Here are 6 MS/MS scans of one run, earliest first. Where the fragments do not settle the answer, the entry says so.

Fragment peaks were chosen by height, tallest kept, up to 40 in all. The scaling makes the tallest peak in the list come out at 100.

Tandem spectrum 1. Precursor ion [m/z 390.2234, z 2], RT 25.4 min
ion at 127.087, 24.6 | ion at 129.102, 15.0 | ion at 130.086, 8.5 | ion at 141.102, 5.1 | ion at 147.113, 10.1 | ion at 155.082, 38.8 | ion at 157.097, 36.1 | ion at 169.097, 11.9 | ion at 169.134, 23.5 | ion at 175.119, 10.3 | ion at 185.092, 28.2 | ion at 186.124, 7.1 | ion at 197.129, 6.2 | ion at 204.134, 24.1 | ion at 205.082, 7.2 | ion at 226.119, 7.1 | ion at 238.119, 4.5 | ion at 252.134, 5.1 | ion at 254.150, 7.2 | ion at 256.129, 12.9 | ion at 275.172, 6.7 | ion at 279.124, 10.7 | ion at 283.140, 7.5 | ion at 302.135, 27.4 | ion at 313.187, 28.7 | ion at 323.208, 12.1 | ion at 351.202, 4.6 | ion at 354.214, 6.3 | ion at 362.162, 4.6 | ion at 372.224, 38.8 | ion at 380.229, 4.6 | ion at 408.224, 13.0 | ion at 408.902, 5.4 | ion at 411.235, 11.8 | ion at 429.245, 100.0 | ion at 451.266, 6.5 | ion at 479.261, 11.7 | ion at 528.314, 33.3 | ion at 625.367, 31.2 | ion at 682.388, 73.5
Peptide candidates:
#1 PGPVGPAGK [very strong]
Measured neutral mass: 778.432 Da
Assignments: 127.087 a2+, 129.102 y1-H2O+, 130.086 y1-NH3+, 141.102 int(PA-CO), 147.113 y1+, 155.082 b2+, 157.097 int(VG), 169.097 int(PA), 169.134 int(PV-CO), 186.124 y2-H2O+, 197.129 int(PV), 204.134 y2+, 226.119 int(GPA), 252.134 b3+, 254.150 int(GPV), 275.172 y3+, 283.140 int(GPAG), 313.187 y7++, 323.208 a4+, 351.202 b4+, 354.214 y4-H2O+, 372.224 y4+, 380.229 a5+, 408.224 b5+, 429.245 y5+, 479.261 int(PVGPAG), 528.314 y6+, 625.367 y7+, 682.388 y8+

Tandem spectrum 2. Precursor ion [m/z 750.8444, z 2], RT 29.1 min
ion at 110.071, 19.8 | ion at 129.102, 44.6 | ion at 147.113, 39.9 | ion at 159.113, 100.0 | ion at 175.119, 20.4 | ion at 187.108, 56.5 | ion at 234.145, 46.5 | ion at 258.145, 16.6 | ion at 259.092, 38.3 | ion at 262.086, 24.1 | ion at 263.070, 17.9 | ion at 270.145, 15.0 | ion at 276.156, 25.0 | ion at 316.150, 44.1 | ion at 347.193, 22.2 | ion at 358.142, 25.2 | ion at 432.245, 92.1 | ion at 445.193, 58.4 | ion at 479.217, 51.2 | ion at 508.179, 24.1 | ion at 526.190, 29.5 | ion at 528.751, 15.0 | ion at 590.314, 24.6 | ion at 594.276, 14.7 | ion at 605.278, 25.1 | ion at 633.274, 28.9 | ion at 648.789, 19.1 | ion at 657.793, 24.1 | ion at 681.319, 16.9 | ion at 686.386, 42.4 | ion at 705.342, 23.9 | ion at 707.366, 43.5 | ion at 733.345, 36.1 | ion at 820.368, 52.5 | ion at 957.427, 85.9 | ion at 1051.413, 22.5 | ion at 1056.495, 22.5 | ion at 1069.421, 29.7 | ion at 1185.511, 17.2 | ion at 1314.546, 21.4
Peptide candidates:
#1 SVEEVHDDGTPTSK [very strong]
Source protein: 26S proteasome non-ATPase regulatory subunit 7 (PSMD7, P51665)
Measured neutral mass: 1499.674 Da
Assignments: 110.071 imm H, 129.102 y1-H2O+, 147.113 y1+, 159.113 a2+, 187.108 b2+, 234.145 y2+, 259.092 int(EE), 316.150 b3+, 432.245 y4+, 445.193 b4+, 479.217 y9++, 528.751 y10++, 590.314 y6+, 648.789 y12-H2O++, 657.793 y12++, 681.319 b6+, 705.342 y7+, 820.368 y8+, 957.427 y9+, 1056.495 y10+

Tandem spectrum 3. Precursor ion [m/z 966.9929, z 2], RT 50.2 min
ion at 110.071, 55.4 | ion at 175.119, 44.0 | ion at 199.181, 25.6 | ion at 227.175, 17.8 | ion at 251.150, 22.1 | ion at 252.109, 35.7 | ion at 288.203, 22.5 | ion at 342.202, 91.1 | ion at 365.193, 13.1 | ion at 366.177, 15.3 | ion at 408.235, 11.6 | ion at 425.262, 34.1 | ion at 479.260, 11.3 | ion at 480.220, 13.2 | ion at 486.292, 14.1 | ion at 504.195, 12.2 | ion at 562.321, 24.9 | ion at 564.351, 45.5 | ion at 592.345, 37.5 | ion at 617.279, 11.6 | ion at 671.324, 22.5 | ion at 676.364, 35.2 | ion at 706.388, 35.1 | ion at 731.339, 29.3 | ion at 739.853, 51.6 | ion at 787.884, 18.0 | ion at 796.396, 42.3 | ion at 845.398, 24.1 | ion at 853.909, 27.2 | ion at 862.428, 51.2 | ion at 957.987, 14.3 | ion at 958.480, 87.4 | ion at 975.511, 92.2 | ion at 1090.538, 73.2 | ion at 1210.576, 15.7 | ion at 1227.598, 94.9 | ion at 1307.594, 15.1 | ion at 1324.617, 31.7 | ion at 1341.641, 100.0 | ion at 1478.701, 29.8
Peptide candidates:
#1 LIDLHNHDLGENHHLR [very strong]
Source protein: Polypyrimidine tract-binding protein 1 (PTBP1, P26599)
Measured neutral mass: 1931.971 Da
Assignments: 110.071 imm H, 175.119 y1+, 199.181 a2+, 227.175 b2+, 251.150 int(LH), 252.109 int(HN), 288.203 y2+, 342.202 b3+, 365.193 int(LHN), 366.177 int(DLH), 408.235 y3-NH3+, 425.262 y3+, 479.260 int(IDLH), 480.220 int(DLHN), 504.195 int(HNHD), 562.321 y4+, 564.351 a5+, 592.345 b5+, 671.324 y11++, 676.364 y5+, 706.388 b6+, 731.339 y12-NH3++, 739.853 y12++, 787.884 y13-NH3++, 796.396 y13++, 845.398 y7-NH3+, 853.909 y14++, 862.428 y7+, 957.987 precursor-H2O++, 958.480 b8+, 975.511 y8+, 1090.538 y9+, 1210.576 y10-NH3+, 1227.598 y10+, 1324.617 y11-NH3+, 1341.641 y11+, 1478.701 y12+

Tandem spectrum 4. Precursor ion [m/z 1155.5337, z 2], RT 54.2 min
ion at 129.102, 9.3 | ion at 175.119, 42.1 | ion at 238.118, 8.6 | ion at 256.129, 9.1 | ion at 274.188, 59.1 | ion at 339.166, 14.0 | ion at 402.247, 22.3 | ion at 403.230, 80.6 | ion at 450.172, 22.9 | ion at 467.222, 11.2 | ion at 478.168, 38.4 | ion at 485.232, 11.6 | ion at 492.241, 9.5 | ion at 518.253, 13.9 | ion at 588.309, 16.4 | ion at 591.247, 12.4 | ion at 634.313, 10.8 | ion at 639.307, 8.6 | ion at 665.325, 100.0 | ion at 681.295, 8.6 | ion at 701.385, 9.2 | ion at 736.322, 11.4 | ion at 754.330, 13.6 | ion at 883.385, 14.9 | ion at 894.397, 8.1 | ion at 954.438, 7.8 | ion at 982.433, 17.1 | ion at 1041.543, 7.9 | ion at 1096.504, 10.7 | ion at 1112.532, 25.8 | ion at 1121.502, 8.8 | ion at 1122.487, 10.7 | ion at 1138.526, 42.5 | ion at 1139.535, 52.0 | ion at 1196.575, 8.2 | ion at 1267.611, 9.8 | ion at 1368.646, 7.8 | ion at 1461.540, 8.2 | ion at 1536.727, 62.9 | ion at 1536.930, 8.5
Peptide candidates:
#1 C(+57.02)GAPSATQPATAETQHIADQVR isolated at M+1 [very weak]
#2 C(+57.02)GAPSATQPATAETQ(+0.98)HIADQVR [very weak]
#3 C(+57.02)GAPSATQ(+0.98)PATAETQHIADQVR [very weak]
#4 C(+57.02)GAPSATQPATAETQHIADQ(+0.98)VR [very weak]
Source protein: Cystatin-B (CSTB, P04080)
Measured neutral mass: 2309.053 Da (M+1 peak)
Assignments (best match): 175.119 y1+, 274.188 y2+, 402.247 y3+, 588.309 y5+, 634.313 y11++, 701.385 y6+, 954.438 b19++

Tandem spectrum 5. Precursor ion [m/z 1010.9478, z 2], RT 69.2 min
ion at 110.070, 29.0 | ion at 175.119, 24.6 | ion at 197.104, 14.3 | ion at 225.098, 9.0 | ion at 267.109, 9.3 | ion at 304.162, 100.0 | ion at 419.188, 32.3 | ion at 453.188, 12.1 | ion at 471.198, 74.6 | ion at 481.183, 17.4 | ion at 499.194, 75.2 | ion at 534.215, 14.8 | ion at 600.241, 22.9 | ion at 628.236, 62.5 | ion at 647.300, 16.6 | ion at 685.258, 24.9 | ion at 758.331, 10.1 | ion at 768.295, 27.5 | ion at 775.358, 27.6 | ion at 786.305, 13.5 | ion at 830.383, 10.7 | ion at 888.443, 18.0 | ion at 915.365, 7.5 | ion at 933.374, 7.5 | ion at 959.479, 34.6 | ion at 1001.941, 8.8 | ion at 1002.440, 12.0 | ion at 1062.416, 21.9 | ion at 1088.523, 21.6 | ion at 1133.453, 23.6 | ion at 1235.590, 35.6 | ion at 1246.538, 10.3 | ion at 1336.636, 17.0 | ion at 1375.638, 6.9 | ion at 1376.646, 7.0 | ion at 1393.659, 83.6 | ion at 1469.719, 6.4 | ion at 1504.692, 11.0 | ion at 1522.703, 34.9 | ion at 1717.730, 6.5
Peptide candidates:
#1 (-17.03)-QYSHEGTFEAIQLDDER [very strong]
Source protein: Collagen alpha-2(VI) chain (COL6A2, P12110)
Measured neutral mass: 2019.881 Da
Assignments: 110.070 imm H, 175.119 y1+, 197.104 int(SH-CO), 225.098 int(SH), 267.109 int(HE), 304.162 y2+, 419.188 y3+, 471.198 a4+, 481.183 b4-H2O+, 499.194 b4+, 534.215 y4+, 600.241 a5+, 628.236 b5+, 647.300 y5+, 685.258 b6+, 758.331 y6-NH3+, 768.295 b7-H2O+, 775.358 y6+, 786.305 b7+, 830.383 y14++, 888.443 y7+, 915.365 b8-H2O+, 933.374 b8+, 959.479 y8+, 1001.941 precursor-H2O++, 1002.440 precursor-NH3++, 1062.416 b9+, 1088.523 y9+, 1133.453 b10+, 1235.590 y10+, 1246.538 b11+, 1336.636 y11+, 1375.638 y12-H2O+, 1376.646 y12-H2O+ iso1, 1393.659 y12+, 1504.692 y13-H2O+, 1522.703 y13+, 1717.730 b15+

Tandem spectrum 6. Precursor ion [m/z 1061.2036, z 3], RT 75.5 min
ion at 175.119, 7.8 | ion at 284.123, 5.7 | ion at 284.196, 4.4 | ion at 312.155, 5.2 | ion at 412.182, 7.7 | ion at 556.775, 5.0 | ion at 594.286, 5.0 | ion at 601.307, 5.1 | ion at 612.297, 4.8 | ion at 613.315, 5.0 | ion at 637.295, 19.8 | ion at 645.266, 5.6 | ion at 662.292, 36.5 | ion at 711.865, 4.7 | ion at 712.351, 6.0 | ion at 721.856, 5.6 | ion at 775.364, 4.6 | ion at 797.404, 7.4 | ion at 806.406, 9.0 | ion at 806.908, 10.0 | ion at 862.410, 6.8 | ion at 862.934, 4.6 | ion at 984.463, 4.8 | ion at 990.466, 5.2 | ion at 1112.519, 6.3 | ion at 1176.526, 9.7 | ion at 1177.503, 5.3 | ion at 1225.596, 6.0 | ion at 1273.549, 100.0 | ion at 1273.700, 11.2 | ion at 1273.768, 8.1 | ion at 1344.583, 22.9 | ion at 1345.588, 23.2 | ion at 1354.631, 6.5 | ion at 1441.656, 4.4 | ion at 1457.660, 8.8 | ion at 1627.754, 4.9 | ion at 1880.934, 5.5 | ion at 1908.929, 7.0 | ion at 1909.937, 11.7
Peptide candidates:
#1 SVGNSRPTGQQLESLGLLAPGEQSLPC(+57.02)TER [strong]
Source protein: Metastasis-suppressor KiSS-1 (KISS1, Q15726)
Measured neutral mass: 3180.589 Da
Assignments: 175.119 y1+, 284.123 int(PGE), 284.196 int(LGL), 412.182 int(PGEQ), 556.775 b11++, 601.307 b6+, 612.297 int(PGEQSL), 613.315 b12++, 637.295 y11++, 645.266 y5-NH3+, 662.292 y5+, 712.351 b14-H2O++, 775.364 y6+, 797.404 b16-H2O++, 806.406 b16++, 806.908 b16++ iso1, 862.410 y7+, 990.466 y8+, 1176.526 y10+

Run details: Sample: Homo sapiens. Sample details: clinical group: histologically normal; time: fetal; material: placenta; extract: basic reversed-phase peptide fractionation; method: basic reversed-phase fractionation, LTQ Orbitrap Elite; fraction: 21. Spectra were acquired by HCD fragmentation.